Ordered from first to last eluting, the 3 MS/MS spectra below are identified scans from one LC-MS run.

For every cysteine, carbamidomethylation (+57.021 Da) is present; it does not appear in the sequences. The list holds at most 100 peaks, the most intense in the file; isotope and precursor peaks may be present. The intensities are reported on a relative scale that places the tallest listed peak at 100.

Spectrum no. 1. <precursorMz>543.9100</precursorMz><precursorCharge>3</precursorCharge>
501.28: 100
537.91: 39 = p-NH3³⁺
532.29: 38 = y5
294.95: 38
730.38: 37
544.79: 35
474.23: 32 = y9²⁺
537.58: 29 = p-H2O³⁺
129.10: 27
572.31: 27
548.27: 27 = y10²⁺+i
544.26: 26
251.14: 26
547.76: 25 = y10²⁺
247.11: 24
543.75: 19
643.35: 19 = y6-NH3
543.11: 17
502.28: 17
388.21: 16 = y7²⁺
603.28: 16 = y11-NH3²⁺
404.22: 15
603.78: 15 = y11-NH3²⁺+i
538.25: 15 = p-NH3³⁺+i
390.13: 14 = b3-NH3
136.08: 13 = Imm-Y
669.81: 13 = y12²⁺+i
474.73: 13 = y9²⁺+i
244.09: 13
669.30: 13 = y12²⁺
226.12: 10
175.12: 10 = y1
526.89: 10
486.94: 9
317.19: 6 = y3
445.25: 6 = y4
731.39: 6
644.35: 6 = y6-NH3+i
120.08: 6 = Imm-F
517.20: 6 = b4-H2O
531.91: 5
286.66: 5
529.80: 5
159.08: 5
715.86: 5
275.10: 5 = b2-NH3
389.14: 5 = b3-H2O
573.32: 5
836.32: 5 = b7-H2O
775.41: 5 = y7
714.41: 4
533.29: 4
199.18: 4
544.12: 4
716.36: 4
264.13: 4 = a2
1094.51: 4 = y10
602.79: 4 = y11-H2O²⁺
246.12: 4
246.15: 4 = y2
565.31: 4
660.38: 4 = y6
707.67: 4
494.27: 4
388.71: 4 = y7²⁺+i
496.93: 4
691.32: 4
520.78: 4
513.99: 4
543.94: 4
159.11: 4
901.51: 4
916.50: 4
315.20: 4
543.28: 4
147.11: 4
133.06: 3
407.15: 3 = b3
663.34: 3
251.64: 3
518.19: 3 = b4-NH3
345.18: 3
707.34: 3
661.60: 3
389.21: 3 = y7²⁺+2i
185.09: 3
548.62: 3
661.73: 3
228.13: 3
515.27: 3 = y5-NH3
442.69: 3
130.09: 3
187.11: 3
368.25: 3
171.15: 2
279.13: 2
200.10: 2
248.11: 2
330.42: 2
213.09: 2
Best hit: QYDQFGDDKSQAAR as its M+1 isotope
Est. probability: 85%
Other contenders: -
Chemical formula: C68H101N21O26
Calculated monoisotopic mass: 1627.7227 Da
Species: Homo sapiens

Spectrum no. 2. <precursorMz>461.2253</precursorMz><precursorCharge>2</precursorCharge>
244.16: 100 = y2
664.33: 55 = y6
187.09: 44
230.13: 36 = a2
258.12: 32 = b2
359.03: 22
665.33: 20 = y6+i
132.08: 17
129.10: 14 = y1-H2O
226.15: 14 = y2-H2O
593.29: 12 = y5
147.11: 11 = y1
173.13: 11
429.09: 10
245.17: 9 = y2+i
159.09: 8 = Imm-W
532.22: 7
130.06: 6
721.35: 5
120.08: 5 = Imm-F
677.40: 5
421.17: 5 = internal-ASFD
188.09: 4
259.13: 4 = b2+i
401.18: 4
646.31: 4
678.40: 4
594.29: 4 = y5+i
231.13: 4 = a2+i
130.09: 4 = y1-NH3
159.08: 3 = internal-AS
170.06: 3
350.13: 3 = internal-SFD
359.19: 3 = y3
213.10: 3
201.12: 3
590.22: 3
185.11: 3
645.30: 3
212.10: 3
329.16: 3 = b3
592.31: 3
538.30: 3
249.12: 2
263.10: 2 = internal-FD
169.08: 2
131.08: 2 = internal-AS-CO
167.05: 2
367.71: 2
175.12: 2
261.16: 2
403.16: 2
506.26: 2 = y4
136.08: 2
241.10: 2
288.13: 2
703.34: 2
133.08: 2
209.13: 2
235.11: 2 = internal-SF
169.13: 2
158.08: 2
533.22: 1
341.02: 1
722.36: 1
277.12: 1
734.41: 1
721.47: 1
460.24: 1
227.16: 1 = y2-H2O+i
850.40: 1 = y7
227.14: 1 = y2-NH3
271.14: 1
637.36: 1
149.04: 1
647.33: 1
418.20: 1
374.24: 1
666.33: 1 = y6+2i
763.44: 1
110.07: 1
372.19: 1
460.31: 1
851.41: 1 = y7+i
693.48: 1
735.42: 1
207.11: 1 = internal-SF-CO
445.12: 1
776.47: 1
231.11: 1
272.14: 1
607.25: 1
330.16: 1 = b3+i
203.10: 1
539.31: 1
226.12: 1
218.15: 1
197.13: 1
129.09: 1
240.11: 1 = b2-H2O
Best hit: AWASFDPK
Est. probability: 99%
Other contenders: -
Chemical formula: C44H60N10O12
Calculated monoisotopic mass: 920.4392 Da
Species: Homo sapiens

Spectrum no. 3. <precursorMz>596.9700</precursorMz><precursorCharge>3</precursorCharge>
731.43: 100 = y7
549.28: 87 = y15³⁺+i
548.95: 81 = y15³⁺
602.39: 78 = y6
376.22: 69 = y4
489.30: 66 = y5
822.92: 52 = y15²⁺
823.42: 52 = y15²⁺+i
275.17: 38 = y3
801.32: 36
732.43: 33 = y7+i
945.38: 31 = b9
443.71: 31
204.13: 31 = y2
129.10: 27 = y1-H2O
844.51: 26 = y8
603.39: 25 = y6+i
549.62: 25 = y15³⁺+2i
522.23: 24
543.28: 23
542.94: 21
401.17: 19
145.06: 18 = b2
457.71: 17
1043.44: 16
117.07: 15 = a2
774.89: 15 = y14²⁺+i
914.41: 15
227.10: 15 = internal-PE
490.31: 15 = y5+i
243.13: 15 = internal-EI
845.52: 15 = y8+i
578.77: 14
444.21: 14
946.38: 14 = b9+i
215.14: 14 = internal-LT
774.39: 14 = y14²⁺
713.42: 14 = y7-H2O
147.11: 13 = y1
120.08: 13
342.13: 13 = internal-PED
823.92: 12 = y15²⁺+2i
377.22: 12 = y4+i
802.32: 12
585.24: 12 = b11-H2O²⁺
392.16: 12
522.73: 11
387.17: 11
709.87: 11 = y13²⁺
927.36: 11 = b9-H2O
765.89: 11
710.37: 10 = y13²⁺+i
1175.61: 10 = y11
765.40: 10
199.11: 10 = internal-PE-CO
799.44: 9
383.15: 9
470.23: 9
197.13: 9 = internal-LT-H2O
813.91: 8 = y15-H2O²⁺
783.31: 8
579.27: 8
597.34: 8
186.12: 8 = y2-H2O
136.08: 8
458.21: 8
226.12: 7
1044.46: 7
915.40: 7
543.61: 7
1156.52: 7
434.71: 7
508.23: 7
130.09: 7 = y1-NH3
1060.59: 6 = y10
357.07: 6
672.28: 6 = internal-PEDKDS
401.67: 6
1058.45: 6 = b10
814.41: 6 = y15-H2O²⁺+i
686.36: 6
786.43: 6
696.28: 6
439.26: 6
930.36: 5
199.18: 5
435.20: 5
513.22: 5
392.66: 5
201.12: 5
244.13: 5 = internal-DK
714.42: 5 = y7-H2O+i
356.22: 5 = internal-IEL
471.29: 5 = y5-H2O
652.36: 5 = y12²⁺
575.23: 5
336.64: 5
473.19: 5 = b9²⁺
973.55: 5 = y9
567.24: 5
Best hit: GSPEDKDSEIELLTAGK
Est. probability: 90%
Other contenders: -
Chemical formula: C75H125N19O31
Calculated monoisotopic mass: 1787.8789 Da
Species: Homo sapiens

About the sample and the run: Origin (species): Homo sapiens. Digestion: trypsin. These are HCD spectra.